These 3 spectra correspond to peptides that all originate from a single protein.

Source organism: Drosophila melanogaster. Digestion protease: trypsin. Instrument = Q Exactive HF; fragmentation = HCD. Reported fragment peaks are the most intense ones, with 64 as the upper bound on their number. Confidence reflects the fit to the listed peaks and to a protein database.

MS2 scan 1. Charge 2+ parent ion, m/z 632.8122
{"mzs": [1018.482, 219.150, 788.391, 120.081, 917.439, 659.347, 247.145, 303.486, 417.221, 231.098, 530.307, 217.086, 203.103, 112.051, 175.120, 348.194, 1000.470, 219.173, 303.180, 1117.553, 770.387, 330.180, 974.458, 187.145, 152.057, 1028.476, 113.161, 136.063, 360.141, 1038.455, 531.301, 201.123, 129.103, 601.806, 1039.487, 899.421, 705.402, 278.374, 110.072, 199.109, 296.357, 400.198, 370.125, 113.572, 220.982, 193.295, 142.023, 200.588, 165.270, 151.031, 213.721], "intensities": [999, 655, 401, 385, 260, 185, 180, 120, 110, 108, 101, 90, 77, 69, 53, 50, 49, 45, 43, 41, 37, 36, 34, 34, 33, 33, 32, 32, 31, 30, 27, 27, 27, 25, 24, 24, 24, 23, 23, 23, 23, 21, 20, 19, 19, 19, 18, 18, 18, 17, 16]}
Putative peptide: FVTEEELNQR
Probability: 0.99
Lower-ranked matches: none
Annotated peaks: 120.081 = imm(F); 175.120 = y1+; 201.123 = internal-VT; 203.103 = internal-TE-CO; 219.150 = a2+; 231.098 = internal-TE; 247.145 = b2+; 303.180 = y2+; 330.180 = y5++; 348.194 = b3+; 360.141 = internal-TEE; 400.198 = y3-NH3+; 417.221 = y3+; 530.307 = y4+; 659.347 = y5+; 770.387 = y6-H2O+; 788.391 = y6+; 899.421 = y7-H2O+; 917.439 = y7+; 1000.470 = y8-H2O+; 1018.482 = y8+; 1117.553 = y9+

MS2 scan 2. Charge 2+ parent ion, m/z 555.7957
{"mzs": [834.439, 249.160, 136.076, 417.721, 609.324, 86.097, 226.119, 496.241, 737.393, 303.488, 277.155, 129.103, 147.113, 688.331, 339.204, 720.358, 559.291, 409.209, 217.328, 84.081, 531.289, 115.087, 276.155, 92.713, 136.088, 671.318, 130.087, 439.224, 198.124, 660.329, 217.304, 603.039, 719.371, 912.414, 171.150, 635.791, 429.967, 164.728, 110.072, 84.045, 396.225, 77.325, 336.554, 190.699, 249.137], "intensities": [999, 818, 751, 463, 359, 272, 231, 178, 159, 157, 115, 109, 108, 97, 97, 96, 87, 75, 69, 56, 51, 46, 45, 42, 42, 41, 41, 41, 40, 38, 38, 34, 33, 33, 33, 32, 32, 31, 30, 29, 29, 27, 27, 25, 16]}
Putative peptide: YLPQLGYEK
Probability: 0.99
Lower-ranked matches: none
Annotated peaks: 84.045 = imm(E-H2O); 84.081 = imm(K-NH3); 86.097 = imm(L/I); 129.103 = y1-H2O+; 130.087 = y1-NH3+; 136.076 = imm(Y); 147.113 = y1+; 198.124 = internal-PQ-CO; 226.119 = internal-PQ; 249.160 = a2+; 276.155 = y2+; 277.155 = b2+; 339.204 = internal-LPQ; 396.225 = internal-PQLG; 409.209 = y7-NH3++; 417.721 = y7++; 439.224 = y3+; 496.241 = y4+; 559.291 = internal-PQLGY; 609.324 = y5+; 688.331 = internal-PQLGYE; 719.371 = y6-H2O+; 720.358 = y6-NH3+; 737.393 = y6+; 834.439 = y7+

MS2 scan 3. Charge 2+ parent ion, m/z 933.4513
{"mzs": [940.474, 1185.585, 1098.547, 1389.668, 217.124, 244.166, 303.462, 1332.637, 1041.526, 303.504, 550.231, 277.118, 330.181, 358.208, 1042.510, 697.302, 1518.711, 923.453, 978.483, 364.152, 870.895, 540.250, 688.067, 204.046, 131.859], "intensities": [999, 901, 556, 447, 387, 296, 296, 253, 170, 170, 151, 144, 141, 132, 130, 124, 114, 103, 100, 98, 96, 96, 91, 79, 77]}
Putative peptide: LSFEGFSGTPDEQLNPK
Probability: 0.99
Lower-ranked matches: none
Annotated peaks: 244.166 = y2+; 277.118 = internal-FE; 330.181 = b3-H2O+; 358.208 = y3+; 364.152 = internal-SFE; 923.453 = y8-NH3+; 940.474 = y8+; 1041.526 = y9+; 1098.547 = y10+; 1185.585 = y11+; 1332.637 = y12+; 1389.668 = y13+; 1518.711 = y14+

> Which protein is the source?
Tyrosine--tRNA ligase (TyrRS, Q9VV60).

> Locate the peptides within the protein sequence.
YLPQLGYEK (197-205), FVTEEELNQR (408-417), LSFEGFSGTPDEQLNPK (465-481).

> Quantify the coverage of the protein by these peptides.
7%, that is 36 of 525 residues.